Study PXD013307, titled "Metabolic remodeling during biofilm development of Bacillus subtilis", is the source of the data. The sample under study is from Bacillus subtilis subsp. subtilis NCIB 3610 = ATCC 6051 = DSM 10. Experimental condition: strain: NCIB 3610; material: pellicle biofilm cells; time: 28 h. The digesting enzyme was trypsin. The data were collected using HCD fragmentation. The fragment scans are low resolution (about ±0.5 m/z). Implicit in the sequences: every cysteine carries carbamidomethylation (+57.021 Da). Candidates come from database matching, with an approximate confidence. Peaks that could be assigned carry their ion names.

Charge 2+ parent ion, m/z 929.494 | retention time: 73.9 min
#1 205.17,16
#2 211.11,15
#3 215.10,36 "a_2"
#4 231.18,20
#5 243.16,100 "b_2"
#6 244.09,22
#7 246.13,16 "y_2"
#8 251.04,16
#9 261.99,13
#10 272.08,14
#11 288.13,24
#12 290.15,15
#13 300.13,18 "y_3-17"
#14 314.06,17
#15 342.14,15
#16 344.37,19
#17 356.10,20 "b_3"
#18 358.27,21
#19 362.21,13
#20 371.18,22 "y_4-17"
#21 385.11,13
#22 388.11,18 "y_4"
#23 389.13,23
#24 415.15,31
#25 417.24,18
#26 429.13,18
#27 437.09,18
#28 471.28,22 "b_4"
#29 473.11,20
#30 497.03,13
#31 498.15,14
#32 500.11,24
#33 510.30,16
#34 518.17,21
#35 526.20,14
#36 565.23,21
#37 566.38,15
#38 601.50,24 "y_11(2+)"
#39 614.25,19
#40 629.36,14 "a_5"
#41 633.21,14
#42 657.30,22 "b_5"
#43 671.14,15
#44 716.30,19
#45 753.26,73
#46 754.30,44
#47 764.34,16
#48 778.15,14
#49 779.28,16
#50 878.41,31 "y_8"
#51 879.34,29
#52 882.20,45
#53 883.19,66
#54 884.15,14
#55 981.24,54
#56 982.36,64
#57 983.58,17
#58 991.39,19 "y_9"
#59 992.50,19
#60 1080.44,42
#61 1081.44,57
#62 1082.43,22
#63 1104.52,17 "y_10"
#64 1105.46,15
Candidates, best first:
#1 LEIDWPLLDEFVAAAR	0.99
Elemental formula: C87H132N20O25
Matched intensity: 24%